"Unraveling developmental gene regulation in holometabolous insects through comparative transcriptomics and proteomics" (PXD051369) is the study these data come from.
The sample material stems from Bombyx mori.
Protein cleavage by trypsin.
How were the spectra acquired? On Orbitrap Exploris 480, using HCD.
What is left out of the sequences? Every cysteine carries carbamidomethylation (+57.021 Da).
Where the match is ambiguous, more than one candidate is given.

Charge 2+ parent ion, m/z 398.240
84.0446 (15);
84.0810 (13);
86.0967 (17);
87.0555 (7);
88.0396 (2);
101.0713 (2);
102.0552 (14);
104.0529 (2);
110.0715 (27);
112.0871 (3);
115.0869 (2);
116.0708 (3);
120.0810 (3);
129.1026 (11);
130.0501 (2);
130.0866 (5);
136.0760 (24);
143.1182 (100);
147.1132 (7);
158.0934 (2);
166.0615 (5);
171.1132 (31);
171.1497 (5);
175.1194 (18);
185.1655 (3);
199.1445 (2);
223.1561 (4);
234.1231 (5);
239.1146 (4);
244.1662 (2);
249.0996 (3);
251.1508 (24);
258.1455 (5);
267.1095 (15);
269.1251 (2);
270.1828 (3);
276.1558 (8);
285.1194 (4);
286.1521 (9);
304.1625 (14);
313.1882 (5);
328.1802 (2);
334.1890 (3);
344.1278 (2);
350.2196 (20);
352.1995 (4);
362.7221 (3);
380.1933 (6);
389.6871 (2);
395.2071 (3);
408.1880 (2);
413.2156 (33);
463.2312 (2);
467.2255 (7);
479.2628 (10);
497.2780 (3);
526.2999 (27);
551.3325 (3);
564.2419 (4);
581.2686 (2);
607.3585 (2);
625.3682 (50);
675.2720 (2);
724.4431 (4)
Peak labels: 84.0446 E-H2O immonium; 84.0810 K-NH3 immonium; 86.0967 L/I immonium; 102.0552 E immonium; 110.0715 H immonium; 129.1026 y1-H2O; 130.0866 y1-NH3; 143.1182 a2; 147.1132 y1; 171.1132 b2; 171.1497 internal VV-CO; 199.1445 internal VV; 223.1561 internal LH-CO; 239.1146 internal HE-CO; 249.0996 internal HE-H2O; 251.1508 internal LH; 258.1455 y2-H2O; 267.1095 internal HE; 270.1828 b3; 276.1558 y2; 313.1882 y5++; 350.2196 internal VLH; 362.7221 y6++; 380.1933 internal LHE; 395.2071 y3-H2O; 413.2156 y3; 479.2628 internal VLHE; 526.2999 y4; 607.3585 y5-H2O; 625.3682 y5; 724.4431 y6
Top candidate: AVVLHEK
Reliability: 0.99
Formula: C36H62N10O10; Cleavages seen: 6 of 6